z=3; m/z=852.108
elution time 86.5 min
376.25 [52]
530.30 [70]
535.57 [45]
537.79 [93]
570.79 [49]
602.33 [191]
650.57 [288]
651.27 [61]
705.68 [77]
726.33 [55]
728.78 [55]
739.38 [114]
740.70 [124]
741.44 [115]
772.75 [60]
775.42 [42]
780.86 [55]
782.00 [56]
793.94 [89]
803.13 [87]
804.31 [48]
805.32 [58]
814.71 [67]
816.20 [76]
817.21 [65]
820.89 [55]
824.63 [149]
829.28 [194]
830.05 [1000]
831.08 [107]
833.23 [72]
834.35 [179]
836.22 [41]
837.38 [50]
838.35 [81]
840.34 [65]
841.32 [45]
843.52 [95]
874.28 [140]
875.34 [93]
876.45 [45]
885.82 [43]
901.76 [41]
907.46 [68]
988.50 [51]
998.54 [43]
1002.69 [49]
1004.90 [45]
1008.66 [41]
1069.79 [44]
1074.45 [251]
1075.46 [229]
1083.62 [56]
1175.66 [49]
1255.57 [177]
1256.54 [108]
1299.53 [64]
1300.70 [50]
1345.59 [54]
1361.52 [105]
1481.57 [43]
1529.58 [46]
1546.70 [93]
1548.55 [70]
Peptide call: (tmt)-NSVPELEAADPGAPSSGPVDLFR
Confidence: strong
Elemental formula: C109[13C]4H177N28[15N]O38; Calculated mass: 2553.2914 Da; Share of listed intensity explained: 28%; Backbone bonds with an ion: 6 of 22; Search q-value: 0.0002; Protein: Leukocyte receptor cluster member 1 homolog (Leng1, Q9DB98); Measured neutral mass: 2553.302 Da
Fragment annotation:
- y13++, 650.57
- y10+, 1074.45
- y17-H2O++, 834.35
- b10+, 1255.57
- b13++, 740.70
- b5-NH3+, 739.38
- b10+ isotope, 1256.54
- y17++, 843.52
- y10++, 537.79
- y7+, 803.13
- b3+, 530.30
- y13+, 1299.53
- y13+ isotope, 1300.70
- y7+ isotope, 804.31
- b7+, 998.54

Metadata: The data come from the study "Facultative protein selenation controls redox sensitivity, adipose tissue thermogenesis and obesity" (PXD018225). The sample was taken from Mus musculus. The proteins had been digested by trypsin. Fragment spectra were generated by CID and measured on LTQ Orbitrap Velos. Fragments were measured at unit resolution, so match them within 0.5 m/z.